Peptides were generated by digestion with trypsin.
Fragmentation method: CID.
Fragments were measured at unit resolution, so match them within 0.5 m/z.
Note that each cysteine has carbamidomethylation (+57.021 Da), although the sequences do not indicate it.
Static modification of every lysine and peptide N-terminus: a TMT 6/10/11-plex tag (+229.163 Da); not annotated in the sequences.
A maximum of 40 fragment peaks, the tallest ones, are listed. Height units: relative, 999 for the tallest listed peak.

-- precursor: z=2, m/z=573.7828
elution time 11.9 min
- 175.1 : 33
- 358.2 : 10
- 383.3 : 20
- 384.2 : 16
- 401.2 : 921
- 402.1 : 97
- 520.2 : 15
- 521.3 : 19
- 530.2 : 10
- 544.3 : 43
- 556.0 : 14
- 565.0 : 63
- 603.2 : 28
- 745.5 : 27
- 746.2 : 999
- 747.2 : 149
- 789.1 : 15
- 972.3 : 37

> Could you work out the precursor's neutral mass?
1145.551 Da, calculated as (m/z − 1.00728) × 2.

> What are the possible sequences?
1. QGESDPER [0.98]

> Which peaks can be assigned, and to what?
175.1 y1, 401.2 y3, 603.2 y5, 358.2 b1, 544.3 b3, 746.2 b5, 972.3 b7, 383.3 y3-H2O, 565.0 p-H2O²⁺, 402.1 y3 iso1, 747.2 b5 iso1

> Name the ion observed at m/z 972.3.
The m/z 972.3 peak is b7, meaning the first 7 residues (QGESDPE), charge 1+.

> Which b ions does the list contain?
b1, b3, b5 and b7.

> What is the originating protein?
Cullin-3 (Cul3, Q9JLV5), residues 681 to 688; number of other genes with the same peptide: 1.

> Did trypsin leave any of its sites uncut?
There are none.